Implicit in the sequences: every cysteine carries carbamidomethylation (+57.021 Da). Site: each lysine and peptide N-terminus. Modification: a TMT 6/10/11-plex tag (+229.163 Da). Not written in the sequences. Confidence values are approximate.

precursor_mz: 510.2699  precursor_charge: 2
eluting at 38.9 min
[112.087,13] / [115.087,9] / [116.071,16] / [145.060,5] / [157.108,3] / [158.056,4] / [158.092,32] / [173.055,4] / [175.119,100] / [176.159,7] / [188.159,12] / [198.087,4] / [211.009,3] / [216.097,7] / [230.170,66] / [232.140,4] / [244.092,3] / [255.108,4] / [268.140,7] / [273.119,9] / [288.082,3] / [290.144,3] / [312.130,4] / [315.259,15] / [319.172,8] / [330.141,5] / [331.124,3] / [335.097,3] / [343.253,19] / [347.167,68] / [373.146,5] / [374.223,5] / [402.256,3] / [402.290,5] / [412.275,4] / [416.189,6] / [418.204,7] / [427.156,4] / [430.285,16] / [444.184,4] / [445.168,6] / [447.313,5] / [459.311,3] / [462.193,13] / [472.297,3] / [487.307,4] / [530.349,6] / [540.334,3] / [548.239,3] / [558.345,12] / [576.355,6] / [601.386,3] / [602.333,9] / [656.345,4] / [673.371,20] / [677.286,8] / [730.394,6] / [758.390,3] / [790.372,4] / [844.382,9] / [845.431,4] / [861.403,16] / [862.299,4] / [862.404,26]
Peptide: LSQN[Deamidated]GDR
Match probability: 99%
PTMs: deamidation on N4
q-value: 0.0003
From protein: Ladinin-1 (LAD1, O00515)
Protein positions: 48-54
Peak identities:
[112.087,13] immonium R-NH3 / [115.087,9] ? / [116.071,16] ? / [145.060,5] internal N[Deamidated]G-CO / [157.108,3] y1-H2O / [158.056,4] ? / [158.092,32] y1-NH3 / [173.055,4] internal N[Deamidated]G / [175.119,100] y1 / [176.159,7] ? / [188.159,12] ? / [198.087,4] internal SQ-H2O / [211.009,3] ? / [216.097,7] internal SQ / [230.170,66] tag ion / [232.140,4] ? / [244.092,3] internal QN[Deamidated] / [255.108,4] ? / [268.140,7] ? / [273.119,9] y2-NH3 / [288.082,3] internal N[Deamidated]GD / [290.144,3] y2 / [312.130,4] ? / [315.259,15] a1 / [319.172,8] ? / [330.141,5] y3-NH3 / [331.124,3] internal SQN[Deamidated] / [335.097,3] ? / [343.253,19] b1 / [347.167,68] y3 / [373.146,5] ? / [374.223,5] ? / [402.256,3] ? / [402.290,5] a2 / [412.275,4] b2-H2O / [416.189,6] ? / [418.204,7] ? / [427.156,4] ? / [430.285,16] b2 / [444.184,4] y4-H2O / [445.168,6] y4-NH3 / [447.313,5] ? / [459.311,3] ? / [462.193,13] y4 / [472.297,3] ? / [487.307,4] ? / [530.349,6] a3 / [540.334,3] b3-H2O / [548.239,3] ? / [558.345,12] b3 / [576.355,6] ? / [601.386,3] ? / [602.333,9] ? / [656.345,4] b4-NH3 / [673.371,20] b4 / [677.286,8] y6 / [730.394,6] b5 / [758.390,3] ? / [790.372,4] ? / [844.382,9] ? / [845.431,4] ? / [861.403,16] ? / [862.299,4] ? / [862.404,26] ?

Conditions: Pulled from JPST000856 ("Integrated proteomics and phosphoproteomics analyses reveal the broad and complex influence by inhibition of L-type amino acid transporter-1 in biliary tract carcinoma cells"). This one is from Homo sapiens. Conditions of this sample: strain: KKU-213; material: biliary tract cancer cells; extract: whole proteome. Cleavage enzyme: trypsin. Spectra were acquired on Q Exactive.